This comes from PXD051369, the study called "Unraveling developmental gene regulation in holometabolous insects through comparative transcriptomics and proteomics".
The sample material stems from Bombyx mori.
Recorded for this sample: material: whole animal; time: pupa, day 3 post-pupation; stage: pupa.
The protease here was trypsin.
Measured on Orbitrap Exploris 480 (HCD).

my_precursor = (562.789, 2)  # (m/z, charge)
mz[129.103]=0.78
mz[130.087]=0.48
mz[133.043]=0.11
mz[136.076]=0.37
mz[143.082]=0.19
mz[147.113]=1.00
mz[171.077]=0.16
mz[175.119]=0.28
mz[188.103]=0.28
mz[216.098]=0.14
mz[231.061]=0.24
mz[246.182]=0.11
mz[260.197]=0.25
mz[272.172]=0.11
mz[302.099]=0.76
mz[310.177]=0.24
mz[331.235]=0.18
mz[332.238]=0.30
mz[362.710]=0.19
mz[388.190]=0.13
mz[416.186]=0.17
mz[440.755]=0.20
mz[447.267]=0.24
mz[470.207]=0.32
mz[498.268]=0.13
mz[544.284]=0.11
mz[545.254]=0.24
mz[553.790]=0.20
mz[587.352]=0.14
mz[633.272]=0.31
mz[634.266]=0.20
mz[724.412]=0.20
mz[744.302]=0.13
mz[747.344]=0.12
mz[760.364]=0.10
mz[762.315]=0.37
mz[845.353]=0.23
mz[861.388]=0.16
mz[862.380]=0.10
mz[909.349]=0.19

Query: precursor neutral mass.
Result 1123.563 Da; calc: (m/z − 1.00728) × 2.

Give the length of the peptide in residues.
Peptide length = 10 residues.

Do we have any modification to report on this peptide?
Yes: deamidation on N2.

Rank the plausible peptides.
EN[+0.9840]GVHNINVK
Confidence: 0.99

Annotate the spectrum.
147.113 y1, 246.182 y2, 587.352 y5, 724.412 y6, 362.710 y6 2+, 440.755 y8 2+, 498.268 y9 2+, 302.099 b3, 129.103 y1-H2O, 130.087 y1-NH3, 634.266 b6-H2O, 747.344 b7-H2O, 861.388 b8-H2O, 553.790 precursor-H2O 2+

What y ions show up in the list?
y1, y2, y5, y6, y8 and y9.

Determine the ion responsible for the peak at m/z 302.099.
m/z 302.099 = b3; the first 3 residues (ENG), charge 1+.